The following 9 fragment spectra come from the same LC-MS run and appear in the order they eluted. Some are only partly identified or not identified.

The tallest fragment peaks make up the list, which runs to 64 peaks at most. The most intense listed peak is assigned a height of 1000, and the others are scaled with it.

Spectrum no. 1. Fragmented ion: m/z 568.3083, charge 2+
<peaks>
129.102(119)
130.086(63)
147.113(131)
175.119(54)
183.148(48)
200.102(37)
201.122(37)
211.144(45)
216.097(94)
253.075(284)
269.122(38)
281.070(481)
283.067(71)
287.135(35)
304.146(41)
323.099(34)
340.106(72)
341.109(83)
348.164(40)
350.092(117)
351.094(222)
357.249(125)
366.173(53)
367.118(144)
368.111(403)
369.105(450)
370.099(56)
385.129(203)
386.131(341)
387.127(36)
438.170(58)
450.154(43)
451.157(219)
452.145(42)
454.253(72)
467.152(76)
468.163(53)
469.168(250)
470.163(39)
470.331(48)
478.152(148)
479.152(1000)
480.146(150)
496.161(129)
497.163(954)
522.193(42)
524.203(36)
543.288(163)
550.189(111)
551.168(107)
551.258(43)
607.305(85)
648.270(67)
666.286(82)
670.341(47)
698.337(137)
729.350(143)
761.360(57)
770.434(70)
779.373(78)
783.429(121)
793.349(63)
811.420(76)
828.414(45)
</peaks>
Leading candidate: EVHGAGDIPIK (high)
Formula: C50H82N14O16
Theoretical neutral mass: 1134.6033 Da
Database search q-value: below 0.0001
Protein's organism: Cupriavidus metallidurans
Precursor neutral mass: 1134.602 Da
Fragment assignments: y1 147.113, y3 357.249, y4 470.331, y8 770.434, y9++ 454.253, b3 366.173, b6 551.258, b7 666.286, b8 779.373, y1-H2O 129.102, y1-NH3 130.086, b3-H2O 348.164, b7-H2O 648.270, b8-H2O 761.360, a2 201.122

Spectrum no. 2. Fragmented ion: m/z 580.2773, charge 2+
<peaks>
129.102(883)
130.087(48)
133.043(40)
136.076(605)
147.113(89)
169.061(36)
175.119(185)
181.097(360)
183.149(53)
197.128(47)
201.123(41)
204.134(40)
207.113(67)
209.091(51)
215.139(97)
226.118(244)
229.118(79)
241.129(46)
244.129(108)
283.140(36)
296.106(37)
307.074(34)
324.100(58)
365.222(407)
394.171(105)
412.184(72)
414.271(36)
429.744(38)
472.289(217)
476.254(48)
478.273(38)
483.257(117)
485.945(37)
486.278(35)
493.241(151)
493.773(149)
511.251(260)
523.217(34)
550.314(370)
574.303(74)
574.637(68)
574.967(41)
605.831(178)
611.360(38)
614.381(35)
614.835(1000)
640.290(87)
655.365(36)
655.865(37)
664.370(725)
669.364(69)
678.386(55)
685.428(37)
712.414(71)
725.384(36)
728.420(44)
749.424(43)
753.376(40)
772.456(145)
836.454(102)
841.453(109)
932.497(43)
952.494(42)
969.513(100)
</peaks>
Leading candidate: YC(+57.02)SASIM(+15.99)LAK (high)
Formula: C49H82N12O16S2
Theoretical neutral mass: 1158.5413 Da
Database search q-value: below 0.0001
Protein's organism: Cupriavidus metallidurans
Precursor neutral mass: 1158.540 Da
Fragment assignments: y1 147.113, y4 478.273, y6 678.386, y7 749.424, y8 836.454, b2 324.100, y1-H2O 129.102, y1-NH3 130.087, y2-NH3 201.123, y4-CH4SO 414.271, y7-CH4SO 685.428, y8-CH4SO 772.456, a2 296.106, Imm-C(cam) 133.043, Imm-Y 136.076

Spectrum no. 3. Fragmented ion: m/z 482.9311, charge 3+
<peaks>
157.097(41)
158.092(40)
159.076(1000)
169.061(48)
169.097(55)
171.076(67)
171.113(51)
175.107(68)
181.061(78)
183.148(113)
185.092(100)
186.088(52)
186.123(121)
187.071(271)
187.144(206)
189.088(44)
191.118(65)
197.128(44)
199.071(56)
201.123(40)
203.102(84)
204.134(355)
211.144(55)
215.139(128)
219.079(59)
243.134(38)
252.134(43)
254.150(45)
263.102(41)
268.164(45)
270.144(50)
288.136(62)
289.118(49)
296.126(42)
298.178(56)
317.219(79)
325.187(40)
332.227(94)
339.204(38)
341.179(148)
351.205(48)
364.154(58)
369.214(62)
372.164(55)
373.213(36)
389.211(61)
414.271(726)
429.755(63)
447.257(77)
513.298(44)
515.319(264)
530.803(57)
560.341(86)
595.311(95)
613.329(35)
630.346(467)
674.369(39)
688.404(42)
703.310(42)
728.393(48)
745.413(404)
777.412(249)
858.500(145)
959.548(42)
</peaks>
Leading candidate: ESGITTLGQLDGKK (high)
Formula: C61H107N17O23
Theoretical neutral mass: 1445.7726 Da
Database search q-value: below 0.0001
Protein's organism: Cupriavidus metallidurans
Precursor neutral mass: 1445.771 Da
Fragment assignments: y3 332.227, y4 447.257, y5 560.341, y6 688.404, y7 745.413, y7++ 373.213, y8 858.500, y8++ 429.755, y9 959.548, y10++ 530.803, y7-NH3 728.393, b2-H2O 199.071, a2 189.088

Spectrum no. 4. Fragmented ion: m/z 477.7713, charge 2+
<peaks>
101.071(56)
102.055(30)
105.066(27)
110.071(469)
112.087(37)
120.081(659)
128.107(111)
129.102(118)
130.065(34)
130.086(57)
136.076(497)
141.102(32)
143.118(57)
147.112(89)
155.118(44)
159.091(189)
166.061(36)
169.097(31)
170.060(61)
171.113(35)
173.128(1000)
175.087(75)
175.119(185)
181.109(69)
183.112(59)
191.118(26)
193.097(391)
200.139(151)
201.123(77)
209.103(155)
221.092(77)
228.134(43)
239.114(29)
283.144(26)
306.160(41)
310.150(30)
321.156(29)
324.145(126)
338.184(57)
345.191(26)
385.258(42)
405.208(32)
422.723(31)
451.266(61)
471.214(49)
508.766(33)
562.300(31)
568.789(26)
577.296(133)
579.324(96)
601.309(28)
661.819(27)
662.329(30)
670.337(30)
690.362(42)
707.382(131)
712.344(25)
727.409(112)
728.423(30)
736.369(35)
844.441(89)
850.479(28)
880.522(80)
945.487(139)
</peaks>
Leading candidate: NINLDLPR (moderate)
Precursor neutral mass: 953.528 Da
Fragment assignments: y1 175.119, y3 385.258, y6 727.409, b2 228.134, a2 200.139, Imm-R-NH3 112.087
Further peaks fit a co-eluting peptide: SIGYFWHATHQQIYR, 4+, precursor 477.49. Ions: b2 201.123, y2 338.184, y3 451.266, y4 579.324, y5 707.382, y6 844.441, y7 945.487

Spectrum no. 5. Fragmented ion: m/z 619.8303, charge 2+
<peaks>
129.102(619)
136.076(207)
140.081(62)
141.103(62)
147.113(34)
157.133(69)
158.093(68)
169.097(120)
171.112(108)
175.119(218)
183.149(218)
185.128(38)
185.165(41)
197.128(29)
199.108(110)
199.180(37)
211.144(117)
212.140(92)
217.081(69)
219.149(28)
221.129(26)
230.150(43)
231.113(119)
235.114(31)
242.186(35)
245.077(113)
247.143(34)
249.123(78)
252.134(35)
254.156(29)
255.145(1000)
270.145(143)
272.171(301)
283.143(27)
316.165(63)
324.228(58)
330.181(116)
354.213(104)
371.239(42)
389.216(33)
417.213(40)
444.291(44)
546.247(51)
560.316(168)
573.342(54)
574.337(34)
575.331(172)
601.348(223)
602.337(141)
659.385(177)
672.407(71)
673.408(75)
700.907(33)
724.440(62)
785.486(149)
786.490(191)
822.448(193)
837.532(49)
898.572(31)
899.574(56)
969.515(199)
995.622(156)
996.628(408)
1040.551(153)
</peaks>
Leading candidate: TPAFYVGALGSR (very high)
Formula: C57H87N15O16
Theoretical neutral mass: 1237.6455 Da
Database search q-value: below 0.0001
Protein's organism: Cupriavidus metallidurans
Precursor neutral mass: 1237.646 Da
Fragment assignments: y1 175.119, y6 560.316, y7 659.385, y8 822.448, y9 969.515, y10 1040.551, b2 199.108, b3 270.145, b4 417.213, y1-NH3 158.093, b3-H2O 252.134, a2 171.112, a4 389.216, internal PAF 316.165, Imm-Y 136.076

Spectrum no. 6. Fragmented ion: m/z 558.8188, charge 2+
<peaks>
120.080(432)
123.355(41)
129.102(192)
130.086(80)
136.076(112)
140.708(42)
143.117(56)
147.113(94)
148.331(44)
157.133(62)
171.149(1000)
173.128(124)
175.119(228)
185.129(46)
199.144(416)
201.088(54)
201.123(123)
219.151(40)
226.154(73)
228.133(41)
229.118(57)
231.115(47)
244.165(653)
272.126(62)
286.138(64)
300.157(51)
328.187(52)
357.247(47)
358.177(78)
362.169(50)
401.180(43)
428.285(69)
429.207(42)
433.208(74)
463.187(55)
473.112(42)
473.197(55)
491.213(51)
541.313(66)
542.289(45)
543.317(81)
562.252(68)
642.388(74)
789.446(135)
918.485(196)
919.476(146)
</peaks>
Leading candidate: VVEFVDALPK (very high)
Formula: C53H85N11O15
Theoretical neutral mass: 1115.6227 Da
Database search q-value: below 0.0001
Protein's organism: Cupriavidus metallidurans
Precursor neutral mass: 1115.623 Da
Fragment assignments: y1 147.113, y2 244.165, y3 357.247, y4 428.285, y5 543.317, y6 642.388, y7 789.446, y8 918.485, b2 199.144, b3 328.187, y1-H2O 129.102, y1-NH3 130.086, y2-H2O 226.154, a2 171.149, internal AL-CO 157.133, internal AL 185.129, internal VE-CO 201.123, internal VE 229.118, internal VDA 286.138, internal DAL 300.157, internal FVD 362.169, internal FVDA 433.208, internal EFVD 491.213, Imm-F 120.080

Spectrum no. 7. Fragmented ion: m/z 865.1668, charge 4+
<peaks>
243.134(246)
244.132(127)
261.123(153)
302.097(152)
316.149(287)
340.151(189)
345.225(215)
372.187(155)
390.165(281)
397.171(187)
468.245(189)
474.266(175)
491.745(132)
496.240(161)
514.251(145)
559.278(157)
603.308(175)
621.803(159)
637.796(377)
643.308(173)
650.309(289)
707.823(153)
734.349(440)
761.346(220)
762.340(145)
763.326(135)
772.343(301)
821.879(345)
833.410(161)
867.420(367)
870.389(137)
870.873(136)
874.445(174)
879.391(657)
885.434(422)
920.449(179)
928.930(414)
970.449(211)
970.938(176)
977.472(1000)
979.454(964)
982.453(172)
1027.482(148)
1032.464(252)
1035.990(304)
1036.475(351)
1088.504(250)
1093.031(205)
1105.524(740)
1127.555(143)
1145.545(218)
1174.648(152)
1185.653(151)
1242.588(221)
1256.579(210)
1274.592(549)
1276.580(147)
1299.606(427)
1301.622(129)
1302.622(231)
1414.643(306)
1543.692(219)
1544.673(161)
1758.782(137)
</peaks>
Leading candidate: EIDGVKNEPYELLTVDVEDGHQGSVMEELGR (very high)
Formula: C147H233N39O55S
Theoretical neutral mass: 3456.6355 Da
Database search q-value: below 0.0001
Protein's organism: Cupriavidus metallidurans
Precursor neutral mass: 3456.638 Da
Fragment assignments: y3 345.225, y4 474.266, y5 603.308, y6 734.349, y7 833.410, y8 920.449, y9 977.472, y10 1105.524, y11 1242.588, y11++ 621.803, y12 1299.606, y12++ 650.309, y13 1414.643, y13++ 707.823, y14 1543.692, y14++ 772.343, y15++ 821.879, y16++ 879.391, y17++ 928.930, y18++ 979.454, y19++ 1035.990, b2 243.134, b5 514.251, b8 885.434, b9++ 491.745, b10 1145.545, b11 1274.592, b11++ 637.796, y10-NH3 1088.504, y16-H2O++ 870.389, y16-NH3++ 870.873, y18-H2O++ 970.449, y18-NH3++ 970.938, y19-NH3++ 1027.482, b3-H2O 340.151, b4-H2O 397.171, b5-H2O 496.240, b8-H2O 867.420, b11-H2O 1256.579, internal PY 261.123, internal EDG 302.097, internal TVD 316.149, internal KNE 372.187, internal EPY 390.165

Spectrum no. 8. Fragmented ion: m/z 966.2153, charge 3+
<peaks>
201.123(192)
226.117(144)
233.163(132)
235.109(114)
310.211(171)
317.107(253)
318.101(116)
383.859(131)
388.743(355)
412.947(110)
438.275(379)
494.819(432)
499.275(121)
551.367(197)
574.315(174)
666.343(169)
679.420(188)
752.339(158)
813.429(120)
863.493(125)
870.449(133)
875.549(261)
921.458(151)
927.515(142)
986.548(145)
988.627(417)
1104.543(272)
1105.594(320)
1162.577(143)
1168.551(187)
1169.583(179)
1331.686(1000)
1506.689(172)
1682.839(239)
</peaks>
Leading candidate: QRLPALPVLILSTYPEDQYAINLIR (high)
Formula: C134H218N34O37
Theoretical neutral mass: 2895.6222 Da
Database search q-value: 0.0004
Protein's organism: Cupriavidus metallidurans
Precursor neutral mass: 2895.624 Da
Fragment assignments: y9 1105.594, y11 1331.686, y11++ 666.343, y14 1682.839, b6 679.420, b7++ 388.743, b8 875.549, b8++ 438.275, b9 988.627, b9++ 494.819, b10++ 551.367, internal LS 201.123, internal YA 235.109, internal LPV 310.211

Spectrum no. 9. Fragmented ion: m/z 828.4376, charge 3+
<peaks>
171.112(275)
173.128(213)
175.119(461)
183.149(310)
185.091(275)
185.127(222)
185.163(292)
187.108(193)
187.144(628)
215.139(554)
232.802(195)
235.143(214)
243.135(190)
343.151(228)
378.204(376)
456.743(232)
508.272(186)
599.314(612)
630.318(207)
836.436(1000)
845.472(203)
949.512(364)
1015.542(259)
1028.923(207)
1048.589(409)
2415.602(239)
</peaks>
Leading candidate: TLYVAIEMDAGASLVIPAEHVQR (high)
Formula: C110H179N29O34S
Theoretical neutral mass: 2482.2890 Da
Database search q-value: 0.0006
Protein's organism: Cupriavidus metallidurans
Precursor neutral mass: 2482.291 Da
Fragment assignments: y1 175.119, y7 836.436, y8 949.512, y9 1048.589, b2 215.139, b3 378.204, a2 187.144, internal VA 171.112, internal AI 185.127, internal IE 243.135

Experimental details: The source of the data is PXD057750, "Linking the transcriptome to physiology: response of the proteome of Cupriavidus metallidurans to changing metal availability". The analysed material came from Cupriavidus metallidurans CH34. Sample details: medium: Tris-buffered mineral salt medium with sodium gluconate. Protease used: trypsin. Fragmentation: HCD; instrument: Orbitrap Exploris 480.